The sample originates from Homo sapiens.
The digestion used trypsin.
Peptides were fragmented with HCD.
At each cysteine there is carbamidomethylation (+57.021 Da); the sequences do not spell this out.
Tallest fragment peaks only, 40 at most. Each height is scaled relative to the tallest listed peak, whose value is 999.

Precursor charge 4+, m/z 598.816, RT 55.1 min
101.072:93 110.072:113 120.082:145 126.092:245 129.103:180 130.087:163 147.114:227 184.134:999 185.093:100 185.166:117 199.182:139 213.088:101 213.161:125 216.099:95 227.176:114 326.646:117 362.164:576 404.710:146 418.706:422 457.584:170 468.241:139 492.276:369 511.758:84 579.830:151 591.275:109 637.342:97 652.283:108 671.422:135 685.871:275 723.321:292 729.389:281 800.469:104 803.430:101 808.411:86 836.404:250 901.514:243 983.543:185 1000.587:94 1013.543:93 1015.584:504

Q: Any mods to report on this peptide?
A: No, none.

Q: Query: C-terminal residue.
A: K, that is, lysine.

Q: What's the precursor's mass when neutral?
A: Subtract 1.00728 from the m/z and multiply the result by 4: 2391.235 Da.

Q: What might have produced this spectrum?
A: HRDGGEALVSPDGTVTEAPRTVK - 99%

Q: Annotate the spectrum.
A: {"147.114": "y(1)", "671.422": "y(6)", "800.469": "y(7)", "901.514": "y(8)", "1000.587": "y(9)", "579.830": "y(11)(2+)", "637.342": "y(12)(2+)", "685.871": "y(13)(2+)", "457.584": "y(13)(3+)", "729.389": "y(14)(2+)", "652.283": "b(6)", "326.646": "b(6)(2+)", "723.321": "b(7)", "362.164": "b(7)(2+)", "836.404": "b(8)", "418.706": "b(8)(2+)", "468.241": "b(9)(2+)", "511.758": "b(10)(2+)", "129.103": "y(1)-H2O", "130.087": "y(1)-NH3", "808.411": "a(8)", "185.093": "internal SP", "185.166": "internal LV-CO", "213.088": "internal PD", "213.161": "internal LV", "110.072": "Imm-H"}

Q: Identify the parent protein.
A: Adenosylhomocysteinase 3 (AHCYL2, Q96HN2), residues 98 to 120.

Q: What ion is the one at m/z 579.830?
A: Peak m/z 579.830 -> y(11)(2+): the last 11 residues (GTVTEAPRTVK), charge 2+.

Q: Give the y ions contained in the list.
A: y1, y6, y7, y8, y9, y11, y12, y13 and y14.

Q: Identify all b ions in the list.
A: b6, b7, b8, b9 and b10.